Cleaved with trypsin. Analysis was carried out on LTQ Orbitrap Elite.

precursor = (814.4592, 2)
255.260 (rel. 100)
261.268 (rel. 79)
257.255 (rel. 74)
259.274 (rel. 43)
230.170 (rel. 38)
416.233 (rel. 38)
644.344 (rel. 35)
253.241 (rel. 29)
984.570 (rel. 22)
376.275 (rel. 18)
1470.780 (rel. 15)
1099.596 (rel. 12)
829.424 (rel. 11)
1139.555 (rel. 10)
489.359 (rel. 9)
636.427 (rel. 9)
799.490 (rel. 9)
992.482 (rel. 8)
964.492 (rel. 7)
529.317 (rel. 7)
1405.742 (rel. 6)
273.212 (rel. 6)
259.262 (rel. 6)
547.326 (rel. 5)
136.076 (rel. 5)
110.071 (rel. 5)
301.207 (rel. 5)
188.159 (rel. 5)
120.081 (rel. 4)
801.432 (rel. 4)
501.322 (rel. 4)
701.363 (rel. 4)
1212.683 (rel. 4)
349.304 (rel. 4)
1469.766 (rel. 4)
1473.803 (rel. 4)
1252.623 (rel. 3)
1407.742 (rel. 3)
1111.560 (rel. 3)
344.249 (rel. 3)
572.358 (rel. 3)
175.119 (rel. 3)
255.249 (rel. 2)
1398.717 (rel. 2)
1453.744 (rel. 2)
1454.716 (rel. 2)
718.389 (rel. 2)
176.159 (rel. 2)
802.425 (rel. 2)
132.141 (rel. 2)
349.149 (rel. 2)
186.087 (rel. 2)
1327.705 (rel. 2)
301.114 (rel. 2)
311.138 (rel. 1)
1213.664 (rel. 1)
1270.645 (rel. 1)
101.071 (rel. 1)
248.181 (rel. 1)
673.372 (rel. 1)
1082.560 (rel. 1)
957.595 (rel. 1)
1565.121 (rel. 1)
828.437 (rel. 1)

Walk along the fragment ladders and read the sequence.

The precursor sits at m/z 814.4592 with charge 2+, so the neutral mass is 1626.904 Da.

The y series goes from the C-terminus, and its starting value is water plus a proton (19.018):
y1 376.275: +357.257 = K(+229.16)
y2 489.359: +113.084 = L/I
y3 636.427: +147.068 = F
y4 799.490: +163.063 = Y
y6 984.570: +185.080 = possibly A + N, or G + Q (order not shown)
y7 1099.596: +115.026 = a mass that would fit D
y8 1212.683: +113.087 = L/I
y9 1327.705: +115.022 = D
MH+ - last y ion: 300.21 = A with the terminal +229.16

Here is the b series, read from the N-terminus and starting from a proton (1.007):
b1 301.207: +300.200 = A with the terminal +229.16
b2 416.233: +115.026 = D
b3 529.317: +113.084 = L/I
b4 644.344: +115.027 = a mass that would fit D
b5 701.363: +57.019 = G
b6 829.424: +128.061 = Q
b7 992.482: +163.058 = Y
b8 1139.555: +147.073 = F
Between the last b ion and the whole peptide (MH+ - H2O): 470.35 = possibly K(+229.16) + L/I (order not shown)

The steps fix [TMT6plex]-ADL<115.027>GQYFLK[TMT6plex], where a mass stands for residues that they leave open. L stands for leucine or isoleucine, which have the same mass.

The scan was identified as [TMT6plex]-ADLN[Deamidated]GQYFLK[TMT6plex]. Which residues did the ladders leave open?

N[Deamidated] weighs 115.027, for the gap of 115.027.
The peptide's calculated mass is 1626.902 Da.

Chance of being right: 0.99
Interpreted peaks: 101.071 [Imm-Q], 120.081 [Imm-F], 136.076 [Imm-Y], 230.170 [cleaved tag], 273.212 [a1], 301.114 [internal-N[Deamidated]GQ], 301.207 [b1], 349.149 [internal-GQY], 376.275 [y1], 416.233 [b2], 489.359 [y2], 501.322 [a3], 529.317 [b3], 636.427 [y3], 644.344 [b4], 673.372 [a5], 701.363 [b5], 799.490 [y4], 801.432 [a6], 829.424 [b6], 964.492 [a7], 984.570 [y6], 992.482 [b7], 1082.560 [y7-NH3], 1099.596 [y7], 1111.560 [a8], 1139.555 [b8], 1212.683 [y8], 1327.705 [y9]